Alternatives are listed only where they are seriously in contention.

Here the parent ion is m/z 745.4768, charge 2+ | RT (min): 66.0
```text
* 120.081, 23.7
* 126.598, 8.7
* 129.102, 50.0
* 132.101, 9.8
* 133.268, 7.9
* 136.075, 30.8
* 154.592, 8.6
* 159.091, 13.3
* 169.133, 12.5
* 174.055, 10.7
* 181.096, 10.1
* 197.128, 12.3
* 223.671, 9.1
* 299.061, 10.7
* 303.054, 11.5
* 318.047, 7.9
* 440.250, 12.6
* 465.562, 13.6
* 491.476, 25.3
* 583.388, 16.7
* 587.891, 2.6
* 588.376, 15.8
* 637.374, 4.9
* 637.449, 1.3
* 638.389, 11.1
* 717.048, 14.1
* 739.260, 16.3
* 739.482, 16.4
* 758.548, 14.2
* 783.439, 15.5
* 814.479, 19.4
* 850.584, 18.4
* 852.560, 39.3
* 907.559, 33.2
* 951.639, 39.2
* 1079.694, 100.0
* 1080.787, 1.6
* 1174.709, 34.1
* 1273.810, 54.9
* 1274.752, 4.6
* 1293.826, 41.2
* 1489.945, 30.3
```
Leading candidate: VPTLQVLRPGLVVV
How sure: very high
Other possibilities: none found
Elemental formula: C70H124N18O17 | Calculated monoisotopic mass: 1488.9392 Da | Mass error: -0.1 ppm | Cleavages seen: 8 of 13 | Protein match: ATP synthase F(1) complex subunit delta, mitochondrial (ATP5F1D, P30049) | Taxon: Homo sapiens | Stretches of unproven order: V1-P2, T3-L4, P9-L11
Assigned peaks:
| m/z | ion |
|---|---|
| 583.388 | y6 |
| 739.482 | y7 +R |
| 852.560 | y8 +L |
| 951.639 | y9 +V |
| 1079.694 | y10 +Q |
| 1293.826 | y12 +TL |
| 197.128 | b2 +VP |
| 638.389 | b6 |
| 907.559 | b8 +LR |
| 1174.709 | b11 +PGL |
| 1273.810 | b12 +V |
| 588.376 | y11-NH3++ |
| 169.133 | a2 |
| 1489.945 | precursor |
| 440.250 | int PTLQ |

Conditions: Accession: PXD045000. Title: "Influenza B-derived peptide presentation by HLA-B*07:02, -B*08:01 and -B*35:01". The sample derives from Homo sapiens. The sample: strain: C1R.B*07:02; material: B-lymphoblastoid cells; genotype: transfected with HLA-B*07:02; treatment: uninfected; extract: HLA class I peptides immunopurified with W6/32 antibody; fraction: pool 6. A protease was not used on the sample before the peptides were measured. Note that the instrument was Q Exactive.